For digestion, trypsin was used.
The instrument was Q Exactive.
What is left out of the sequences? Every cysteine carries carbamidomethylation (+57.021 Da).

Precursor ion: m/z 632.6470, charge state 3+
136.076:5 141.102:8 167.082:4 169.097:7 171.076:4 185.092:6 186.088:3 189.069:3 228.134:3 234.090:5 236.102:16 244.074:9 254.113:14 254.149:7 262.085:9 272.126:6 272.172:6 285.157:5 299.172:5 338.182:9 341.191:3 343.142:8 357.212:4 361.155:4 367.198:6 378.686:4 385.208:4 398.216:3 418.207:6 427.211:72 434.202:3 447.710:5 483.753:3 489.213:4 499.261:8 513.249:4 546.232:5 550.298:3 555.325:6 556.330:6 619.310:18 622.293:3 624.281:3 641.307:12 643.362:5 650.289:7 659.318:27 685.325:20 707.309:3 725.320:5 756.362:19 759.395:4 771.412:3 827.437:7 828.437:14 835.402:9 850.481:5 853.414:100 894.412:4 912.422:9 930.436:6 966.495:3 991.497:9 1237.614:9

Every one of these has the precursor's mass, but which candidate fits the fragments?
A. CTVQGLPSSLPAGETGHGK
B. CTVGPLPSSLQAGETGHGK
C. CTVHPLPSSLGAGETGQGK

Answer: A

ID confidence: 99%
Explained peaks:
ion	m/z
y3	341.191
y4	398.216
y5	499.261
y7	685.325
y8++	378.686
y9	853.414
y9++	427.211
y10	966.495
y10++	483.753
y13	1237.614
y13++	619.310
b2	262.085
b3	361.155
b4	489.213
b5	546.232
b6	659.318
b7	756.362
b9	930.436
y9-H2O	835.402
y9-H2O++	418.207
y16-H2O++	759.395
b2-H2O	244.074
b3-H2O	343.142
b6-H2O	641.307
b9-H2O	912.422
a2	234.090
internal PA-CO	141.102
internal PS-H2O	167.082
internal PA	169.097
internal PS	185.092
internal QG	186.088
internal VQ	228.134
internal PSS-H2O	254.113
internal PSS	272.126
internal VQG	285.157
internal QGL	299.172
internal LPSS	385.208